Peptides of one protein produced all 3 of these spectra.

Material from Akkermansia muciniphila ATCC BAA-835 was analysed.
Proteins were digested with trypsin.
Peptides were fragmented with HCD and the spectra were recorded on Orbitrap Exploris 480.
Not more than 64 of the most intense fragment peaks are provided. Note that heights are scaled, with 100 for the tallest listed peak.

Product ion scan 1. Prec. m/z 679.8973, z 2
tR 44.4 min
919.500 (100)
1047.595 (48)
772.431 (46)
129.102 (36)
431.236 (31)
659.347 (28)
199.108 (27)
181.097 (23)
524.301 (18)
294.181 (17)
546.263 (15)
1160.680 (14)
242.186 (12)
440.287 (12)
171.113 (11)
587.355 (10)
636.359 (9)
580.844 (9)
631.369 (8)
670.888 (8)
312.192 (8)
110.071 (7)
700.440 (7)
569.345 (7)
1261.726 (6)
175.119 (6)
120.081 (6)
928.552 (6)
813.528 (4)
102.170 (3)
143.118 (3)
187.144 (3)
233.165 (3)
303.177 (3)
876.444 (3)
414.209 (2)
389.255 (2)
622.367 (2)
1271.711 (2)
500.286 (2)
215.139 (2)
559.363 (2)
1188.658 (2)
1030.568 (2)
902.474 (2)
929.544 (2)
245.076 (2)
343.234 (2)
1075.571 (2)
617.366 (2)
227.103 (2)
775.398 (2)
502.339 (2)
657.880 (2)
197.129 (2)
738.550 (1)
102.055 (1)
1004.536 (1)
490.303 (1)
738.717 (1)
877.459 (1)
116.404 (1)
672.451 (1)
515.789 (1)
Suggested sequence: PTIKFLLDQGAR, probability 0.99
Assignments: 120.081 = imm F, 171.113 = a2, 175.119 = y1, 181.097 = b2-H2O, 187.144 = int(TI-CO), 197.129 = int(TI-H2O), 199.108 = b2, 215.139 = int(TI), 242.186 = int(IK), 294.181 = b3-H2O, 303.177 = y3, 312.192 = b3, 343.234 = int(TIK), 389.255 = int(IKF), 414.209 = y4-NH3, 431.236 = y4, 440.287 = b4, 490.303 = int(TIKF), 502.339 = int(IKFL), 515.789 = y9-NH3^2+, 524.301 = y9^2+, 546.263 = y5, 559.363 = a5, 569.345 = b5-H2O, 580.844 = y10^2+, 587.355 = b5, 622.367 = y11-H2O^2+, 631.369 = y11^2+, 659.347 = y6, 670.888 = parent-H2O^2+, 700.440 = b6, 772.431 = y7, 813.528 = b7, 902.474 = y8-NH3, 919.500 = y8, 928.552 = b8, 1030.568 = y9-NH3, 1047.595 = y9, 1160.680 = y10, 1261.726 = y11

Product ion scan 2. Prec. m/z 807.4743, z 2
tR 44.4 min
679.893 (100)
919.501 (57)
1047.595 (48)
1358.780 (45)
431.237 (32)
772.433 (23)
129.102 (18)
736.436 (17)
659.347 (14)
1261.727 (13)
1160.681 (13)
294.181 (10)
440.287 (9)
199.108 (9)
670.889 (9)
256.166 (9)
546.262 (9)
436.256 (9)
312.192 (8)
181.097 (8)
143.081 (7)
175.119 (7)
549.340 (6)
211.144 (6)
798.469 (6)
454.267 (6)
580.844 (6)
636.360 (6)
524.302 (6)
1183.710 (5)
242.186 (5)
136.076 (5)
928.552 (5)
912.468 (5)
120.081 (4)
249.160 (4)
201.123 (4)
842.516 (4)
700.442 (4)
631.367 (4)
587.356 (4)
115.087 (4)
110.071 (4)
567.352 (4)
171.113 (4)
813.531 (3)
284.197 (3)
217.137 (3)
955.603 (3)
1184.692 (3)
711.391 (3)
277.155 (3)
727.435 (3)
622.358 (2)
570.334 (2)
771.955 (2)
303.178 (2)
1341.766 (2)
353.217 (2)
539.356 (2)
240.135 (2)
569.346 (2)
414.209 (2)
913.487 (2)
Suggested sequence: AALPTIKFLLDQGAR, probability 0.99
Assignments: 115.087 = a2, 120.081 = imm F, 143.081 = b2, 171.113 = int(PT-CO), 175.119 = y1, 181.097 = int(PT-H2O), 199.108 = int(PT), 211.144 = int(LP), 242.186 = int(IK), 256.166 = b3, 294.181 = int(LPT-H2O), 303.178 = y3, 312.192 = int(LPT), 353.217 = b4, 414.209 = y4-NH3, 431.237 = y4, 436.256 = b5-H2O, 440.287 = int(PTIK), 454.267 = b5, 524.302 = y9^2+, 539.356 = a6, 546.262 = y5, 549.340 = b6-H2O, 567.352 = b6, 580.844 = y10^2+, 587.356 = int(PTIKF), 622.358 = y11-H2O^2+, 631.367 = y11^2+, 659.347 = y6, 670.889 = y12-H2O^2+, 679.893 = y12^2+, 700.442 = int(PTIKFL), 727.435 = y13-H2O^2+, 736.436 = y13^2+, 771.955 = y14^2+, 772.433 = y7, 798.469 = parent-H2O^2+, 842.516 = b8, 919.501 = y8, 955.603 = b9, 1047.595 = y9, 1160.681 = y10, 1183.710 = b11, 1261.727 = y11, 1341.766 = y12-NH3, 1358.780 = y12

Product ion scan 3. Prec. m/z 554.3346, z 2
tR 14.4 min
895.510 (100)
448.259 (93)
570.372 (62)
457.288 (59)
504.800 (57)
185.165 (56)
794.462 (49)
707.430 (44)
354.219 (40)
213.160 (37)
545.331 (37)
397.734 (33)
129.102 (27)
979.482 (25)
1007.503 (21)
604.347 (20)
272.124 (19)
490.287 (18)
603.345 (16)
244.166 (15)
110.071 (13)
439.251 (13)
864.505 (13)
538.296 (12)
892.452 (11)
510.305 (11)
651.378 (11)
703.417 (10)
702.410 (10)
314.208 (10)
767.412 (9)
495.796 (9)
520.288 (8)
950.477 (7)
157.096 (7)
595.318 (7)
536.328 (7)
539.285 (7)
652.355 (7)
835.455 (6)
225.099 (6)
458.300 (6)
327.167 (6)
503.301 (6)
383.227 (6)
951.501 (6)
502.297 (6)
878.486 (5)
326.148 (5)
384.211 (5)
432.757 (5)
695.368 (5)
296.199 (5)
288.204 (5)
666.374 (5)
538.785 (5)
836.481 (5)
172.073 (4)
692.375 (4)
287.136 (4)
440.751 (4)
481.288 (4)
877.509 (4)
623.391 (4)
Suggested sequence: VLTSHLGRPK, probability 0.99
Assignments: 110.071 = imm H, 129.102 = y1-H2O, 185.165 = a2, 213.160 = b2, 225.099 = int(SH), 244.166 = y2, 296.199 = b3-H2O, 314.208 = b3, 326.148 = int(TSH), 354.219 = y6^2+, 383.227 = b4-H2O, 397.734 = y7^2+, 432.757 = b8^2+, 439.251 = y8-H2O^2+, 448.259 = y8^2+, 457.288 = y4, 495.796 = y9-H2O^2+, 504.800 = y9^2+, 510.305 = a5, 520.288 = b5-H2O, 538.296 = b5, 545.331 = parent-H2O^2+, 570.372 = y5, 623.391 = a6, 651.378 = b6, 707.430 = y6, 794.462 = y7, 864.505 = b8, 878.486 = y8-NH3, 895.510 = y8

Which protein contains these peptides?
Phosphoglycerate kinase (pgk, B2UKW8).

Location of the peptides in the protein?
AALPTIKFLLDQGAR (39-53), PTIKFLLDQGAR (42-53), VLTSHLGRPK (55-64).

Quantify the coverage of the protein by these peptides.
6% (25 of 403 residues).